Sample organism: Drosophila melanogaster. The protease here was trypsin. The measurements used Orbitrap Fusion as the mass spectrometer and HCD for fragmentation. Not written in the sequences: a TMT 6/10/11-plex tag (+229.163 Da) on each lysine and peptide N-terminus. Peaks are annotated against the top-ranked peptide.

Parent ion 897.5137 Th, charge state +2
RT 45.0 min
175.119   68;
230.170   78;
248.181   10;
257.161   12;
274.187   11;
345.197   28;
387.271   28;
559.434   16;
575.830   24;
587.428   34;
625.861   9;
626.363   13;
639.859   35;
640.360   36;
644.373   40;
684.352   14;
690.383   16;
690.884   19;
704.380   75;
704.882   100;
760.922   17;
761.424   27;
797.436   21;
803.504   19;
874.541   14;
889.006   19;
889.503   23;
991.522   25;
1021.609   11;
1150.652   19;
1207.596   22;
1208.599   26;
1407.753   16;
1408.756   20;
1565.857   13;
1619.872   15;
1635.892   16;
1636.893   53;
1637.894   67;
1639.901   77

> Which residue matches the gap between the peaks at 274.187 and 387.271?
The spacing comes out at 113.084. That corresponds to leucine or isoleucine (L/I), residue mass 113.084.

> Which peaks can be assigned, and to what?
175.119 = y1, 230.170 = intact tag, 257.161 = y2-NH3, 274.187 = y2, 387.271 = y3, 559.434 = a1, 575.830 = b6++, 587.428 = b1, 626.363 = y5-H2O, 639.859 = b7++, 640.360 = b7++ isotope, 644.373 = y5, 704.380 = b8++, 704.882 = b8++ isotope, 760.922 = b9++, 761.424 = b9++ isotope, 803.504 = b3, 874.541 = b4, 889.006 = p-NH3++, 889.503 = p-NH3++ isotope, 991.522 = y8, 1021.609 = b5, 1150.652 = b6, 1207.596 = y10, 1208.599 = y10 isotope, 1407.753 = b8, 1408.756 = b8 isotope

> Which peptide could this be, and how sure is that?
KSEAFEQEIVR (99%)

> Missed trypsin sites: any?
Uncut after K1; total 1.